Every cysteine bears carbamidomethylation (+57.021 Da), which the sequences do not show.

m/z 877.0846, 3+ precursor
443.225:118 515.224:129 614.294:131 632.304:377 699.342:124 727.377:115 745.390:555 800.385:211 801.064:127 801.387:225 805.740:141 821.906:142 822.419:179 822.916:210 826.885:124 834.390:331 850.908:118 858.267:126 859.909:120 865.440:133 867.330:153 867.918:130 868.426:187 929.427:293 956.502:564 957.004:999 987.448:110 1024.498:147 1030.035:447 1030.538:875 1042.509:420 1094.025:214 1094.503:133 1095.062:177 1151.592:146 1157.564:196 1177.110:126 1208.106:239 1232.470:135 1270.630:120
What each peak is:
800.385 y6
929.427 y7
1042.509 y8
1270.630 y10
821.906 y14²⁺
1094.025 y19²⁺
443.225 b5
987.448 b10
1157.564 b12
1024.498 y8-H2O
Rank 1: SGAQVGPNFEGIN[Deamidated]SEVLEYDEVFK [60%] or SGAQVGPNFEGINSEVLEYDEVFK picked at isotope +1 [25%] or something else [15%]
Species: Staphylococcus aureus
Measured neutral mass: 2628.232 Da

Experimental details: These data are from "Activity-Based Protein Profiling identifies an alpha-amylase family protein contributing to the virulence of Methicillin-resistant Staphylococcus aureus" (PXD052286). The sample was sourced from Staphylococcus aureus. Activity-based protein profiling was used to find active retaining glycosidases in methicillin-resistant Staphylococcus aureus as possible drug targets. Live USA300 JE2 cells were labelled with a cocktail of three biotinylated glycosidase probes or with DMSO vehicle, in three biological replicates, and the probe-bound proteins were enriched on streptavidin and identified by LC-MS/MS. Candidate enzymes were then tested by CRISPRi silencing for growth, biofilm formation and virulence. Recorded for this sample: strain: USA300 JE2; material: cells; medium: tryptic soy agar with 100 mM MgCl2; time: 24 h growth; extract: streptavidin enrichment of probe-labelled proteins. Proteins were subjected to digestion with trypsin. Instrument and fragmentation method: LTQ Orbitrap, CID.